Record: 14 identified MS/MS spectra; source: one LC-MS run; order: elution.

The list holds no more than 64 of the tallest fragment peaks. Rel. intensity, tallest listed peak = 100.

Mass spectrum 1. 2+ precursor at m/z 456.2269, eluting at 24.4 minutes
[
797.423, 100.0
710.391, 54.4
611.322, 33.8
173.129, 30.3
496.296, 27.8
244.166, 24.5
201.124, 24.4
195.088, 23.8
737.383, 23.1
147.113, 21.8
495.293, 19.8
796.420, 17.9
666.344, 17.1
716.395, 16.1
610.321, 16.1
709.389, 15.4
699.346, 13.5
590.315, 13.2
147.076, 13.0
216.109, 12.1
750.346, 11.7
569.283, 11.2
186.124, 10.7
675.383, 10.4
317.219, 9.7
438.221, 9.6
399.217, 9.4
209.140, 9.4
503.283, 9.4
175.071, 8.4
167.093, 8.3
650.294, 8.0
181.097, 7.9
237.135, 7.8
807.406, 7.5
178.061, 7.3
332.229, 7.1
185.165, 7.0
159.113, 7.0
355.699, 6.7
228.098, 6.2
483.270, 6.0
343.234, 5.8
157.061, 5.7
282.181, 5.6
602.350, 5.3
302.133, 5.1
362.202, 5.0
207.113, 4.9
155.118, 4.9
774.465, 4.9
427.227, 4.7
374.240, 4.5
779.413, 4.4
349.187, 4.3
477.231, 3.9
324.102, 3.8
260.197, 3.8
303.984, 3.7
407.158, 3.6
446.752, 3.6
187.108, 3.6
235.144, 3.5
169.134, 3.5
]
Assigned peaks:
mz,ion
147.113,y1
260.197,y2
374.240,y3
503.283,y4
666.344,y5
737.383,y6
175.071,b2
157.061,b2-H2O
228.098,b3-H2O
147.076,a2
Plausible peptides:
1) SSAYENLK, probability 90%
Probably mixed in: YC[Carbamidomethyl]LDSGAK/2 at m/z 457.21, with b2 324.102, y4 362.202, y5 477.231, y6 590.315, y7 750.346

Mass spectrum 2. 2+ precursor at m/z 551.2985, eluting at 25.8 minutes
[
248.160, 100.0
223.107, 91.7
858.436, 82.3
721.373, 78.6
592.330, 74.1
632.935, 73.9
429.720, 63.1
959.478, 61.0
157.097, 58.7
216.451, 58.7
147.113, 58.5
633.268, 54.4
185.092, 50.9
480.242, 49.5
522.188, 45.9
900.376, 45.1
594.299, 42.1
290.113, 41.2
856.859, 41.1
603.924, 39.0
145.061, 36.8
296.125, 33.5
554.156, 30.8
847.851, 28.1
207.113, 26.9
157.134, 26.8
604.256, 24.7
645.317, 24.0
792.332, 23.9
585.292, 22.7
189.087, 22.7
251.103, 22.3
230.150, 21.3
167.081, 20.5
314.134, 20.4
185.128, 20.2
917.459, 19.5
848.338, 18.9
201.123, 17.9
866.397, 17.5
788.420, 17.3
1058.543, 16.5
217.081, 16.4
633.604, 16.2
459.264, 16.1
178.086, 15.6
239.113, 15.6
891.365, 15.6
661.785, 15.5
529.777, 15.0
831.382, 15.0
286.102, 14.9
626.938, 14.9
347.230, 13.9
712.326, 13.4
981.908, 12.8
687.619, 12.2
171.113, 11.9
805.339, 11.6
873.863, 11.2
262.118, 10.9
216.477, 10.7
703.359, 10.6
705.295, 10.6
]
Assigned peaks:
mz,ion
147.113,y1
788.420,y6
917.459,y7
185.128,b2
157.134,a2
Plausible peptides:
1) ALELDQERK, probability 90%

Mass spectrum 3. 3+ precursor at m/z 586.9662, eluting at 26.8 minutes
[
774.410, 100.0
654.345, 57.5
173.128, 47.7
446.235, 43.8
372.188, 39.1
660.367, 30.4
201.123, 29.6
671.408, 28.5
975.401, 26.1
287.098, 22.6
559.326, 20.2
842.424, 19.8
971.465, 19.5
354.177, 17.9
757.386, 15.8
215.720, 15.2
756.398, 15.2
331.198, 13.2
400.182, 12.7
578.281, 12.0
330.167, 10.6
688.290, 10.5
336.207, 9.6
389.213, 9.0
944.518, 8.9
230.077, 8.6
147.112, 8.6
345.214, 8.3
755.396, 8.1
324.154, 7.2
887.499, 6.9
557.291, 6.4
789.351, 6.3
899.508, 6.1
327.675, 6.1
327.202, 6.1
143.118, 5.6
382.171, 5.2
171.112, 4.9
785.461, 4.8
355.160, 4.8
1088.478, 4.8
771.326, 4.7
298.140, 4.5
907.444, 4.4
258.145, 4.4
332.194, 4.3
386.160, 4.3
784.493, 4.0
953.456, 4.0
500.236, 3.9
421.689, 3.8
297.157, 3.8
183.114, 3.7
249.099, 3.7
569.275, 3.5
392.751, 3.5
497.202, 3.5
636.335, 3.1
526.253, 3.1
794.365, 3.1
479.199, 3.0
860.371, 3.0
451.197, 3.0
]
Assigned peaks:
mz,ion
147.112,y1
345.214,y3
671.408,y6
336.207,y6^2
784.493,y7
392.751,y7^2
899.508,y8
688.290,b6
860.371,b8
975.401,b9
1088.478,b10
327.202,y3-H2O
771.326,b7-H2O
386.160,b7-H2O^2
421.689,b8-H2O^2
479.199,b9-H2O^2
Plausible peptides:
1) RSAEDETADLPTKPTK, probability 90%
Probably mixed in: SLESTPPEPSK/2 at m/z 586.29, with b2 201.123, b3 330.167, y3 331.198, y5 557.291, y6 654.345, y7 755.396, y8 842.424, y9 971.465

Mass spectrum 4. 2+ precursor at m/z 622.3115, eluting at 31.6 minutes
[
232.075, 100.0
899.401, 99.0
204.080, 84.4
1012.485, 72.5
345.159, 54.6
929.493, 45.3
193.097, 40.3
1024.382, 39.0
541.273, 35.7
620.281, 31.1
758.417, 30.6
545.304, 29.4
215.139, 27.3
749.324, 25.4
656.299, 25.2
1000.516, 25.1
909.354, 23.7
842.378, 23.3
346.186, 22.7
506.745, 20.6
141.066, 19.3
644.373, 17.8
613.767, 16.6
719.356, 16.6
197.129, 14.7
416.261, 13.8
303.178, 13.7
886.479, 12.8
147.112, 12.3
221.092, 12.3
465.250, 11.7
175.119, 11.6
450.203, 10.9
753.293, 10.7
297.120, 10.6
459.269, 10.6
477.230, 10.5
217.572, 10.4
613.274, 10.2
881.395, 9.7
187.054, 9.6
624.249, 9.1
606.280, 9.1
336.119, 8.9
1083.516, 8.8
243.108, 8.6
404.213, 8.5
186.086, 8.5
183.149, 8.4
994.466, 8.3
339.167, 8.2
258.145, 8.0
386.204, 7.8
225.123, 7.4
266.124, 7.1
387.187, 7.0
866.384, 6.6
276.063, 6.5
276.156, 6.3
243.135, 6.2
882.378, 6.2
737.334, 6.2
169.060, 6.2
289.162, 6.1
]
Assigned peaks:
mz,ion
147.112,y1
477.230,y5
719.356,y7
929.493,y9
465.250,y9^2
169.060,b2-H2O
297.120,b3-H2O
Plausible peptides:
1) EGQPILESGDAK, probability 90%
Probably mixed in: EINQNVEIQR/2 at m/z 621.82, with y1 175.119, b2 243.135, y2 303.178, y3 416.261, y4 545.304, y5 644.373, y6 758.417, y7 886.479, y8 1000.516

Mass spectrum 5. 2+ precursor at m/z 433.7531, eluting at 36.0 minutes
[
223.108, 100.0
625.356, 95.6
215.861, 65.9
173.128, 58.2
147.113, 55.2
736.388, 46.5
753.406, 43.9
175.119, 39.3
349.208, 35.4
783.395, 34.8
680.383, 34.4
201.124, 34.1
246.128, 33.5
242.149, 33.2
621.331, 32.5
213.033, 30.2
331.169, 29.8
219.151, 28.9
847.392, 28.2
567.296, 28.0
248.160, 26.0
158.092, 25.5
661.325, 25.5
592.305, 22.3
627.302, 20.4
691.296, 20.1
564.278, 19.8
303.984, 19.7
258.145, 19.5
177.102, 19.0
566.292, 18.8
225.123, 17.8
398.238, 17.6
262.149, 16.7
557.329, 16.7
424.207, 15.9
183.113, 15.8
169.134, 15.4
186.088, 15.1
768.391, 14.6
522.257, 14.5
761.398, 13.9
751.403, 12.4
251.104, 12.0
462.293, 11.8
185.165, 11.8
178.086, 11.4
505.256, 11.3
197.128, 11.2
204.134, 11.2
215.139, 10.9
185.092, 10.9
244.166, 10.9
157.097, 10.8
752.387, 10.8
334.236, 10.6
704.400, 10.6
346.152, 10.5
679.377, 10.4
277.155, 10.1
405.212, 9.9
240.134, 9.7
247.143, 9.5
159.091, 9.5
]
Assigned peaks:
mz,ion
147.113,y1
248.160,y2
349.208,y3
462.293,y4
625.356,y5
753.406,y6
242.149,b2
405.212,b3
736.388,y6-NH3
225.123,b2-NH3
Plausible peptides:
1) LQYLTTK, probability 99%

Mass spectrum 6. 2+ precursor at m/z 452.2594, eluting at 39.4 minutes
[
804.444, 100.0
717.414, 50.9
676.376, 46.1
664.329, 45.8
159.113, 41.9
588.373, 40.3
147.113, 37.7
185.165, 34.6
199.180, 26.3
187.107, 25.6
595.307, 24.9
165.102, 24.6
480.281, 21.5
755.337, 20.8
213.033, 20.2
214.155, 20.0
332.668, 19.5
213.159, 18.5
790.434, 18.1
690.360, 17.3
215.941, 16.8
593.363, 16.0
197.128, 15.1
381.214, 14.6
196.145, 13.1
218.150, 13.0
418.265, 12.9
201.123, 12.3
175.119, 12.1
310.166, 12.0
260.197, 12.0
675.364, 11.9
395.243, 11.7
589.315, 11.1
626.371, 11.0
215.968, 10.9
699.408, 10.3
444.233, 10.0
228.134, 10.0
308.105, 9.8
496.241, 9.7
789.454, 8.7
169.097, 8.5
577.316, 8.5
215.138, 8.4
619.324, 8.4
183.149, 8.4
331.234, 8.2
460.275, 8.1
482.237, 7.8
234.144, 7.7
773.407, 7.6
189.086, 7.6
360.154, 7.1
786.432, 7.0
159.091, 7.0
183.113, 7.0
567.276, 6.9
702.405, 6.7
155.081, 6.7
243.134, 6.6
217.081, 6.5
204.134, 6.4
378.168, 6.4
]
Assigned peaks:
mz,ion
147.113,y1
260.197,y2
331.234,y3
418.265,y4
588.373,y6
717.414,y7
804.444,y8
187.107,b2
201.123,y4-NH3^2
699.408,y7-H2O
786.432,y8-H2O
169.097,b2-H2O
159.113,a2
Plausible peptides:
1) VSEGLSALK, probability 99%
Probably mixed in: FC[Carbamidomethyl]VDYAK/2 at m/z 451.71, with y2 218.150, b2 308.105, y3 381.214, y4 496.241, y5 595.307, y6 755.337

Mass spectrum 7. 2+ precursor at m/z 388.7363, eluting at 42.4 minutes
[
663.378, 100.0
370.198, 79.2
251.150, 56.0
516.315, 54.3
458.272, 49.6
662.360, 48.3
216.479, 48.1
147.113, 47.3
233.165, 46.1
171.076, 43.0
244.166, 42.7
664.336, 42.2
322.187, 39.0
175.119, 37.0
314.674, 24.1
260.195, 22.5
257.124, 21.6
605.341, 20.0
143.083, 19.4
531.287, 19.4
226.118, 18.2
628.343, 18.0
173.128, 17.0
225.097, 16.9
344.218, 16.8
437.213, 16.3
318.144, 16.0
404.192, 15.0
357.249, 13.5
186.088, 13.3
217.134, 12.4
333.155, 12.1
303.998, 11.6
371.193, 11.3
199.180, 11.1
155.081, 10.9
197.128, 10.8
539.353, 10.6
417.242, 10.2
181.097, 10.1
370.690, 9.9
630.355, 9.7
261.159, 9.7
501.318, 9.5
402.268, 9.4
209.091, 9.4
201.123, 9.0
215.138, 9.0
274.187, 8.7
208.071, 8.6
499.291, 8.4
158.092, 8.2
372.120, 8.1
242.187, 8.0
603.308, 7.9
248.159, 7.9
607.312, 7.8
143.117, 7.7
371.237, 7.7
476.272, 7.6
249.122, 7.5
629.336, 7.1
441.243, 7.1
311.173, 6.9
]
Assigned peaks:
mz,ion
147.113,y1
260.195,y2
402.268,y4
516.315,y5
663.378,y6
261.159,b2
630.355,b6
242.187,y2-H2O
499.291,y5-NH3
233.165,a2
257.124,NAA internal
333.155,FNA internal
404.192,FNAA internal
Plausible peptides:
1) IFNAALK, probability 95%

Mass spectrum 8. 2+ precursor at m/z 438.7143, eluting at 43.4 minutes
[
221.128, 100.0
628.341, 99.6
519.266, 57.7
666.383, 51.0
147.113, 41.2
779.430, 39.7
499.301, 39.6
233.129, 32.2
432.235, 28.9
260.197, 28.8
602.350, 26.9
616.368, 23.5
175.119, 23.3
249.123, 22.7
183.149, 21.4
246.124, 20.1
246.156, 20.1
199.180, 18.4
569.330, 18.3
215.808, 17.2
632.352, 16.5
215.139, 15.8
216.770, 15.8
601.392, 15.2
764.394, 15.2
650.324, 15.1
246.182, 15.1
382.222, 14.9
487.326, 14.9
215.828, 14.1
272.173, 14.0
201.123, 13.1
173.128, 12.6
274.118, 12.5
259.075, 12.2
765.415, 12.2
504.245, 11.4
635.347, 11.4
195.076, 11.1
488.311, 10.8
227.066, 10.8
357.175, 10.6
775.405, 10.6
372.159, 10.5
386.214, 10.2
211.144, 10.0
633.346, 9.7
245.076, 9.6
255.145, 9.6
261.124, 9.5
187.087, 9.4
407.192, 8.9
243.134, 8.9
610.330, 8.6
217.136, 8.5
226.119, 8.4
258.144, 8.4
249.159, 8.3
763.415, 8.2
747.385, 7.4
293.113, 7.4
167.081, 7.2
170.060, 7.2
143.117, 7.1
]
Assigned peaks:
mz,ion
175.119,y1
246.156,y2
432.235,y3
519.266,y4
632.352,y5
747.385,y6
245.076,b2
227.066,b2-H2O
Plausible peptides:
1) EDLSWAR, probability 90%

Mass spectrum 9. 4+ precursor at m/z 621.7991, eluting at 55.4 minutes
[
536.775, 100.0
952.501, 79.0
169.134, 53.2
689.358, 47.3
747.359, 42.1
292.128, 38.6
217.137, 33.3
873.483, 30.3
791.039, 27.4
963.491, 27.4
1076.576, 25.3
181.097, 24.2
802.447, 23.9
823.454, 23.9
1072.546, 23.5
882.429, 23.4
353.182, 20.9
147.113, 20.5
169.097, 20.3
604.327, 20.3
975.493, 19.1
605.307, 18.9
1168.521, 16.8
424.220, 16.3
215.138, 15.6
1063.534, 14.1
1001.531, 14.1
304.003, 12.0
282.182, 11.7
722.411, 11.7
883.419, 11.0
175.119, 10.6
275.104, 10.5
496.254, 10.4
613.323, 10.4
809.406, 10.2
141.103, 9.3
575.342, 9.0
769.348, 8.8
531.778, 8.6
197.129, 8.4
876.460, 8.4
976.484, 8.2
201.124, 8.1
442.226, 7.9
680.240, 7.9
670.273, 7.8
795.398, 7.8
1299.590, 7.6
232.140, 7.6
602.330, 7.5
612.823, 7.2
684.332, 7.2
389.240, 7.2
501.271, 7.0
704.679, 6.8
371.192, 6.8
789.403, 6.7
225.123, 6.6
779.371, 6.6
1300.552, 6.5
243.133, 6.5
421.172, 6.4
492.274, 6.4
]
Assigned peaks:
mz,ion
175.119,y1
779.371,y7
975.493,y9
1072.546,y10
536.775,y10^2
605.307,y11^2
684.332,y13^2
747.359,y20^3
791.039,y21^3
217.137,a2
Plausible peptides:
1) LMENMRNDIASHPPVEGSYAPR, probability 90%
Probably mixed in: YQETFSVIEK/2 at m/z 622.31, with y1 147.113, b2 292.128, y3 389.240, b3 421.172, y5 575.342, y6 722.411, y7 823.454, y8 952.501

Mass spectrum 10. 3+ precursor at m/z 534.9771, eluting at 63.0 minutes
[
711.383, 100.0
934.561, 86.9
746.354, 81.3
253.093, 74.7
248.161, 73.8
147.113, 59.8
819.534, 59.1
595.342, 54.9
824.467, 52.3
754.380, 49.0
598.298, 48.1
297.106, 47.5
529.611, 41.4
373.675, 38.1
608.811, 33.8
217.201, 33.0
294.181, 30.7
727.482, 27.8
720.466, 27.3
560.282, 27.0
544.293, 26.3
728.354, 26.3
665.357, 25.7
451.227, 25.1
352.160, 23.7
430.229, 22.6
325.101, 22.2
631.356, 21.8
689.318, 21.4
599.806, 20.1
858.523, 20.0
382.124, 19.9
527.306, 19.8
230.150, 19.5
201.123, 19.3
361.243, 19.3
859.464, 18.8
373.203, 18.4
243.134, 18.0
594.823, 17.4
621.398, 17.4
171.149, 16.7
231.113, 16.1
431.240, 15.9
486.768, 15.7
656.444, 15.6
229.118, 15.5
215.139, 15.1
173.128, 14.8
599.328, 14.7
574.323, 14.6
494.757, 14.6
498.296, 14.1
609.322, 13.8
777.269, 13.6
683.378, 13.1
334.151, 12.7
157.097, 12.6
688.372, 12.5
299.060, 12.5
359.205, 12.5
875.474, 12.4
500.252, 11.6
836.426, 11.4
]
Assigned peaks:
mz,ion
656.444,y6
727.482,y7
858.523,y8
498.296,y9^2
595.342,y11^2
157.097,b2
373.203,b7^2
Plausible peptides:
1) GVEKPPHMAALILAR, probability 90%

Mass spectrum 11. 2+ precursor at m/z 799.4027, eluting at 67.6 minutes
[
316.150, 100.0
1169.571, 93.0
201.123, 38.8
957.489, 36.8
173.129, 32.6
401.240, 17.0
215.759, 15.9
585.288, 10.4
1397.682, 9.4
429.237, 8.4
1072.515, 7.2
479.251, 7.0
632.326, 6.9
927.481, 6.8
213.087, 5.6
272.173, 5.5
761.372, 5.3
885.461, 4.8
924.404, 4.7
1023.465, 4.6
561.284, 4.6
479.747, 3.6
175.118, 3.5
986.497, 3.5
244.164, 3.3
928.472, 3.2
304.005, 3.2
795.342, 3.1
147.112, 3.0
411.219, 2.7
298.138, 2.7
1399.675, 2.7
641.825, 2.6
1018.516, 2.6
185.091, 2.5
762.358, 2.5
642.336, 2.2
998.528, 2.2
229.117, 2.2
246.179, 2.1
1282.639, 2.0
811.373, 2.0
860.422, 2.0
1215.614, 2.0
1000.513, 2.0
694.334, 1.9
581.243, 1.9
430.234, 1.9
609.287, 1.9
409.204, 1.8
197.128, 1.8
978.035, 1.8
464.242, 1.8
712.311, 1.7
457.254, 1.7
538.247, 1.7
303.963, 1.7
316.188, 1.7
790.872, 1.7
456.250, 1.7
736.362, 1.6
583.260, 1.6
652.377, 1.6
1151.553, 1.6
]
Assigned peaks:
mz,ion
147.112,y1
246.179,y2
561.284,y5
632.326,y6
761.372,y7
860.422,y8
957.489,y9
479.251,y9^2
1072.515,y10
1169.571,y11
585.288,y11^2
1282.639,y12
641.825,y12^2
1397.682,y13
201.123,b2
316.150,b3
429.237,b4
1151.553,y11-H2O
298.138,b3-H2O
411.219,b4-H2O
173.129,a2
401.240,a4
185.091,PD-CO internal
197.128,PV internal
213.087,PD internal
229.117,DI internal
538.247,PDPVE internal
609.287,PDPVEA internal
Plausible peptides:
1) TVDIPDPVEAGEEVK, probability 99%

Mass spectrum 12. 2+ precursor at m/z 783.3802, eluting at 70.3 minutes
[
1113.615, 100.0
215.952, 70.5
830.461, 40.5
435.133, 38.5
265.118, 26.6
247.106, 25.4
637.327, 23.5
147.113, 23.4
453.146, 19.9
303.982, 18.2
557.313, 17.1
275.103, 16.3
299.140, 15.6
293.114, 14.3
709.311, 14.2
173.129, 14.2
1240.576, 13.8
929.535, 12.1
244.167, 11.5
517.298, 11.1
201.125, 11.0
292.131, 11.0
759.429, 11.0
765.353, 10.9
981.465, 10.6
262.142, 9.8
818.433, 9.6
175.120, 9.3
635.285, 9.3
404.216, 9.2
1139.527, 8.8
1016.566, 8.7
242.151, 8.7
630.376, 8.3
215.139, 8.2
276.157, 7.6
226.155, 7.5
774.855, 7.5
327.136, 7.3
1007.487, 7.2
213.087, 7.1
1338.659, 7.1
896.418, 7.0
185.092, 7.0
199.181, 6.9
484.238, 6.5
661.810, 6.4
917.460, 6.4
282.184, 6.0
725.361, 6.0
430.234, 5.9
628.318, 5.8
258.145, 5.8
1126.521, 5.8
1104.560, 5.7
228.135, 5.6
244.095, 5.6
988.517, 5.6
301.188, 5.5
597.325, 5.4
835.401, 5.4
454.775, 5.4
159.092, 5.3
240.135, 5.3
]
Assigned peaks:
mz,ion
147.113,y1
276.157,y2
404.216,y3
517.298,y4
630.376,y5
759.429,y6
830.461,y7
929.535,y8
1016.566,y9
1113.615,y10
557.313,y10^2
637.327,y11^2
293.114,b2
453.146,b3
258.145,y2-H2O
628.318,y11-H2O^2
275.103,b2-H2O
435.133,b3-H2O
265.118,a2
185.092,PS internal
242.151,IQ internal
597.325,PSVAEI internal
Plausible peptides:
1) EYC[Carbamidomethyl]PSVAEIIQEK, probability 99%

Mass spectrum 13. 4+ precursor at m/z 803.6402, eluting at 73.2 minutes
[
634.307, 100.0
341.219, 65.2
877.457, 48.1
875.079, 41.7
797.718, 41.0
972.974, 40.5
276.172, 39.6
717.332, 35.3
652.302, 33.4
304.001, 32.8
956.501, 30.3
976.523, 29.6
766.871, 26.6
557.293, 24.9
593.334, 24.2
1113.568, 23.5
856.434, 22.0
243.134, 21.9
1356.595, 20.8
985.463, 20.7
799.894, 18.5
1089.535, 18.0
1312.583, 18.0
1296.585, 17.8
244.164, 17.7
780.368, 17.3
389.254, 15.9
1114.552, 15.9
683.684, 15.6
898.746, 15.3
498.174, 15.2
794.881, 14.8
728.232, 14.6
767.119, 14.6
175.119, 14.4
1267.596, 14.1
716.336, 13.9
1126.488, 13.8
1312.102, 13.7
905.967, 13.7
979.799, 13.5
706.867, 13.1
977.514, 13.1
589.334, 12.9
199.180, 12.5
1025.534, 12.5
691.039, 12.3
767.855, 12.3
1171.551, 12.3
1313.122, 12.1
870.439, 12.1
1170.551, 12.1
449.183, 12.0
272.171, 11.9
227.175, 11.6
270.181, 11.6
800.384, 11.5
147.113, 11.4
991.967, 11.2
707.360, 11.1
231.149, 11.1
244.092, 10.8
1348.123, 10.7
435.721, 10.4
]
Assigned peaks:
mz,ion
147.113,y1
244.164,y2
341.219,y3
870.439,y7
435.721,y7^2
985.463,y8
1170.551,y10
1267.596,y11
634.307,y11^2
991.967,y17^2
1312.102,y23^2
875.079,y23^3
898.746,y24^3
766.871,y27^4
276.172,b2
389.254,b3
589.334,b5
972.974,b17^2
1171.551,b21^2
716.336,PRAEFD internal
767.119,y27^4 isotope
Plausible peptides:
1) FKLEAPDADELPRAEFDPGQDTYQHPPK, probability 90%
Probably mixed in: AC[Carbamidomethyl]EHTVLADEVAHVYQSNLPR/3 at m/z 803.73, with y1 175.119, y2 272.171, b4 498.174, y8 976.523, b10 1126.488, b12 1296.585

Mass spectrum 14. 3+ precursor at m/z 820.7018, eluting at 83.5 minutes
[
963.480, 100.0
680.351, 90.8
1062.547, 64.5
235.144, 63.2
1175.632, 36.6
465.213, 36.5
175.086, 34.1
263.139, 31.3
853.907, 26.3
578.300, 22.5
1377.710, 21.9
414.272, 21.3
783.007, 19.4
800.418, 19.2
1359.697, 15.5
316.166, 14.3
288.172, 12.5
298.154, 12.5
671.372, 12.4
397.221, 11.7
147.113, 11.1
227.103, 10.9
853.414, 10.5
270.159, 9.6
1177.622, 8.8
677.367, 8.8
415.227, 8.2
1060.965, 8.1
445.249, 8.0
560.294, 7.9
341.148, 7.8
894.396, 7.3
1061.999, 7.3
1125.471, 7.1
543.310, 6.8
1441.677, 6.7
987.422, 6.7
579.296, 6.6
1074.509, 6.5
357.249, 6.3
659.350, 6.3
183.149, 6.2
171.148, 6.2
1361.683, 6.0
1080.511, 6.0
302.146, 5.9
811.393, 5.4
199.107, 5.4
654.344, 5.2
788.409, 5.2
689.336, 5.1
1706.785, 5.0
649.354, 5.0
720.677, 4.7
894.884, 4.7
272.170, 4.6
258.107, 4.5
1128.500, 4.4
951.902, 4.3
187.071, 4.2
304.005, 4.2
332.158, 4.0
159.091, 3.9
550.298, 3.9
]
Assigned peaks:
mz,ion
147.113,y1
1128.500,y10
894.396,y15^2
951.902,y16^2
987.422,y17^2
1060.965,y18^2
1125.471,y19^2
783.007,y20^3
183.149,a2
159.091,W immonium
Plausible peptides:
1) LPEFADWAHQHGDTSDIMFDK, probability 90%

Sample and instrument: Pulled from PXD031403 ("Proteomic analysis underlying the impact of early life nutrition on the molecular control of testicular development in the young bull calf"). This one is from Bos taurus. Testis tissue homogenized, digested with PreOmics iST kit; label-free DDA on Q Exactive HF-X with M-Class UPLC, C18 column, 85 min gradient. Sample details: material: testes parenchyma. Proteolysis: trypsin. These are HCD spectra.